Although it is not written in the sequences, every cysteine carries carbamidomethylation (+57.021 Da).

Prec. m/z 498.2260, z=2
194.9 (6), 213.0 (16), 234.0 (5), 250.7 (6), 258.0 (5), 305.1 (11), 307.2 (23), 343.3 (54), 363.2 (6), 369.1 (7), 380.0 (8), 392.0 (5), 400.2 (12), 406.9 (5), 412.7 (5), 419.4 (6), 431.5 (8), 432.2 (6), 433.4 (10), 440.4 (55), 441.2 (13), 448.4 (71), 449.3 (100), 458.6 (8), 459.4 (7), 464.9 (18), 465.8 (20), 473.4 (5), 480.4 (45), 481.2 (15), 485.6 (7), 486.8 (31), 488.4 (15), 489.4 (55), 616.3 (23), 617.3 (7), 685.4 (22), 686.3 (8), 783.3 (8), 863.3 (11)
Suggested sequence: DPS[+79.9663]PTLASK - almost certain, 99%
Modified residues: phosphorylation on S3
Calculated monoisotopic mass: 994.4372 Da
Precursor error: +0.2 ppm
Matched intensity: 54%
Cleavages seen: 5 of 8
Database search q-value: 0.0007
Source protein: Signal-induced proliferation-associated 1-like protein 1 (Sipa1l1, Q8C0T5)
Residues: 1710-1718
Precursor neutral mass: 994.437 Da
Residues whose order the peaks leave open: P4-L6, S8-K9
What each peak is:
194.9 6 b2-H2O
213.0 16 b2
234.0 5 y2
250.7 6 ?
258.0 5 ?
305.1 11 y3
307.2 23 ?
343.3 54 y7-H3PO4(2+)
363.2 6 ?
369.1 7 ?
380.0 8 b3
392.0 5 ?
400.2 12 y4-H2O
406.9 5 ?
412.7 5 ?
419.4 6 ?
431.5 8 ?
432.2 6 ?
433.4 10 ?
440.4 55 y8(2+)
441.2 13 ?
448.4 71 ?
449.3 100 parent-H3PO4(2+)
458.6 8 ?
459.4 7 ?
464.9 18 ?
465.8 20 ?
473.4 5 ?
480.4 45 ?
481.2 15 ?
485.6 7 ?
486.8 31 ?
488.4 15 ?
489.4 55 parent-H2O(2+)
616.3 23 y6
617.3 7 y6+i
685.4 22 y7-H3PO4
686.3 8 y7-H3PO4+i
783.3 8 y7
863.3 11 y8-NH3

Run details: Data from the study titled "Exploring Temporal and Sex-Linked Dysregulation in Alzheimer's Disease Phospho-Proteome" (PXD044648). The origin of the sample is Mus musculus. Proteins were proteolysed with trypsin. The instrument in this experiment was LTQ Orbitrap Elite; ions were fragmented by CID. The fragment scans are low resolution (about ±0.5 m/z).